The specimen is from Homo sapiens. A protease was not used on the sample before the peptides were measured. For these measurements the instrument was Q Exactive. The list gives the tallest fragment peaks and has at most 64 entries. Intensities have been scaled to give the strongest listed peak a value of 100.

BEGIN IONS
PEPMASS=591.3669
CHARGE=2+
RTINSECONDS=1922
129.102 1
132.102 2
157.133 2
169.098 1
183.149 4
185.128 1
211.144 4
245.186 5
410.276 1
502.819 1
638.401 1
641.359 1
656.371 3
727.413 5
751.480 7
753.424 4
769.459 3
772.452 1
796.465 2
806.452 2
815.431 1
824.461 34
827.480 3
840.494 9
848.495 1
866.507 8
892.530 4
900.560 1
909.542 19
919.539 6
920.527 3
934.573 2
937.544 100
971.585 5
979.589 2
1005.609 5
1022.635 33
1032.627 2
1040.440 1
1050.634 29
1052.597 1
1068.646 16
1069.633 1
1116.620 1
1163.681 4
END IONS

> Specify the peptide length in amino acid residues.
Length: 11 residues.

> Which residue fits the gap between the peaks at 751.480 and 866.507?
For a gap of 115.027, the match is aspartate (D), with residue mass 115.027.

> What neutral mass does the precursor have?
It is 1180.719 Da, since (m/z − 1.00728) × 2 gives that value.

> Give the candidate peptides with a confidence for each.
#1 LPAKKNVDAIL 99%

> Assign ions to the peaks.
132.102 y1, 157.133 internal-AI-CO, 169.098 internal-PA, 183.149 a2, 185.128 internal-AI, 211.144 b2, 245.186 y2, 410.276 b4, 638.401 internal-PAKKNV, 751.480 b7, 772.452 y7, 848.495 b8-H2O, 866.507 b8, 900.560 y8, 919.539 b9-H2O, 920.527 b9-NH3, 937.544 b9, 971.585 y9, 1022.635 a10, 1032.627 b10-H2O, 1050.634 b10, 1068.646 y10

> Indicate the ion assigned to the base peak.
Identity of m/z 937.544: b9 - the first 9 residues (LPAKKNVDA), charge 1+.